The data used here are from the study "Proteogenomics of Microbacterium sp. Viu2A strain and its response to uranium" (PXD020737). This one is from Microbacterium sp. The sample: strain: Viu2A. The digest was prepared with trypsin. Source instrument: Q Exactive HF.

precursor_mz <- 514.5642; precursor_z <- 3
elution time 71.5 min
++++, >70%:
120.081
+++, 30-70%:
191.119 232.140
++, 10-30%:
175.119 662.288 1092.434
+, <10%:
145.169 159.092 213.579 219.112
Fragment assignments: 175.119 (y1+ +R), 232.140 (y2+ +G), 662.288 (y11++), 219.112 (b2+ +AF), 191.119 (a2+), 120.081 (Imm-F), 159.092 (Imm-W)
Ranked matches:
* AFDGEWADRFDGR, 0.90
Modifications: none
Intensity explained: 89%
Protein: tRNA (guanine-N(7)-)-methyltransferase (trmB, A0AAJ5V6S3)
Residues: 202-214
Measured neutral mass: 1540.671 Da
Order not shown by the fragments: A1-F2, D3-D11